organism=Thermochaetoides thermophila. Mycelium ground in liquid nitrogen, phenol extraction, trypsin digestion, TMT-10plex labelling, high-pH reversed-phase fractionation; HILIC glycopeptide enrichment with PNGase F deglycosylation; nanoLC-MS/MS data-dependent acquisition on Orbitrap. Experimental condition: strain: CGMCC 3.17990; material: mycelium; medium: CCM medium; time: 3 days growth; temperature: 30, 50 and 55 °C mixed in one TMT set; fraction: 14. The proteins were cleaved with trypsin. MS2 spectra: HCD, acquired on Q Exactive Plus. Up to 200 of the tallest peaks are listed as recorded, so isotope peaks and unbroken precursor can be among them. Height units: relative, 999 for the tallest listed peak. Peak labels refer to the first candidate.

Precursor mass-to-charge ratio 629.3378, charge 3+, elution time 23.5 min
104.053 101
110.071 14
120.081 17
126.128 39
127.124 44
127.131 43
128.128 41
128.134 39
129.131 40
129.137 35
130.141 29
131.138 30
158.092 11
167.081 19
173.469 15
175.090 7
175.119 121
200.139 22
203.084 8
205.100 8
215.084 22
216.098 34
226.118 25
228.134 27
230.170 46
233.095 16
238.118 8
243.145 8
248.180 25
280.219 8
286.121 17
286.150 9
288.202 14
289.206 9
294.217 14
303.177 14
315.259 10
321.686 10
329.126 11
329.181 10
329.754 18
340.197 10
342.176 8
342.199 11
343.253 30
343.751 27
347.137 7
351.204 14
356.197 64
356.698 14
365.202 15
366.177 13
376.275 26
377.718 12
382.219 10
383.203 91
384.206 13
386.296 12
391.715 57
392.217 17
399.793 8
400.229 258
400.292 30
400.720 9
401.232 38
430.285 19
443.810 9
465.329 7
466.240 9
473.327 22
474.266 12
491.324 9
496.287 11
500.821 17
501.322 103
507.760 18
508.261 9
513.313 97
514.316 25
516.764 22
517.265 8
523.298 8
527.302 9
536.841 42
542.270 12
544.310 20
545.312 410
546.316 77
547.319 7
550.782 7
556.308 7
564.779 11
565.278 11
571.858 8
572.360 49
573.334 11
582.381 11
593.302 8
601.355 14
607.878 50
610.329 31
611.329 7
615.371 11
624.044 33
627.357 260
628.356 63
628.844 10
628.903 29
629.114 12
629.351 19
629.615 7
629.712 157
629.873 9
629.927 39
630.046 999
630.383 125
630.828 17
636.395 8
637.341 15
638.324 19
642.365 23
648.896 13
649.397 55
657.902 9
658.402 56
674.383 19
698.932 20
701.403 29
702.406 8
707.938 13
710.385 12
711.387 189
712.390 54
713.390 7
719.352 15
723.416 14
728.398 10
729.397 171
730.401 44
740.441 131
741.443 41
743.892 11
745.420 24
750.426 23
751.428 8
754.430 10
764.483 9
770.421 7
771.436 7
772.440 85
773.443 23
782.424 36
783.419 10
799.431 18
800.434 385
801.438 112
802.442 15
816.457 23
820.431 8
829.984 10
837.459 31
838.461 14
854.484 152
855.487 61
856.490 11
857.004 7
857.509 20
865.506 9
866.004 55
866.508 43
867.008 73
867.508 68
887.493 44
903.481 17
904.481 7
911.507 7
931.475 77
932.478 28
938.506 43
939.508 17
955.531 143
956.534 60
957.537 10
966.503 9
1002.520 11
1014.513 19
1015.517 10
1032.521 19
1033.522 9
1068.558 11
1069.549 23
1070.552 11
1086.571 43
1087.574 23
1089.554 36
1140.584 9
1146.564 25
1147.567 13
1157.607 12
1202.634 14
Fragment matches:
mz,ion
175.119,y1
303.177,y2
400.229,y3
513.313,y4
627.357,y5
740.441,y6
854.484,y7
955.531,y8
1086.571,y9
1157.607,y10
343.253,b1
430.285,b2
545.312,b3
642.365,b4
729.397,b5
800.434,b6
931.475,b7
1032.521,b8
1146.564,b9
158.092,y1-NH3
286.150,y2-NH3
382.219,y3-H2O
383.203,y3-NH3
496.287,y4-NH3
610.329,y5-NH3
723.416,y6-NH3
837.459,y7-NH3
938.506,y8-NH3
1068.558,y9-H2O
1069.549,y9-NH3
1140.584,y10-NH3
527.302,b3-H2O
711.387,b5-H2O
782.424,b6-H2O
1014.513,b8-H2O
315.259,a1
701.403,a5
772.440,a6
903.481,a7
175.090,internal AM-CO
200.139,internal NL-CO
203.084,internal AM
205.100,internal MT-CO
215.084,internal MT-H2O
216.098,internal TN
226.118,internal PQ
228.134,internal NL
233.095,internal MT
329.126,internal MTN-H2O
329.181,internal TNL
342.176,internal NLN
347.137,internal MTN
104.053,immonium M
230.170,tag ion
126.128,tag reporter
127.124,tag reporter
127.131,tag reporter
128.128,tag reporter
128.134,tag reporter
129.131,tag reporter
129.137,tag reporter
130.141,tag reporter
131.138,tag reporter
384.206,y3-NH3 13C
401.232,y3 13C
514.316,y4 13C
546.316,b3 13C
547.319,b3 13C2
611.329,y5-NH3 13C
628.356,y5 13C
702.406,a5 13C
712.390,b5-H2O 13C
713.390,b5-H2O 13C2
730.401,b5 13C
741.443,y6 13C
773.443,a6 13C
801.438,b6 13C
802.442,b6 13C2
838.461,y7-NH3 13C
855.487,y7 13C
856.490,y7 13C2
904.481,a7 13C
932.478,b7 13C
939.508,y8-NH3 13C
956.534,y8 13C
957.537,y8 13C2
1015.517,b8-H2O 13C
1033.522,b8 13C
1070.552,y9-NH3 13C
1087.574,y9 13C
1147.567,b9 13C
Best candidate: [+229.1629]-LSDPSAMTNLNLPQR (prob. 0.99)
Mods: a TMT 6/10/11-plex tag on the N-terminus
Precursor error: -0.8 ppm
Explained intensity: 58%
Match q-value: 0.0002
Species: Chaetomium thermophilum
Observed mass: 1884.992 Da
Likely co-fragmented peptide: [+229.1629]-K[+229.1629]VISDAAATVLADR, 3+, precursor 630.05. Ions: y4 474.266, y5 573.334, y6 674.383, y7 745.420, y8 816.457, y9 887.493, y10 1002.520, y11 1089.554, y12 1202.634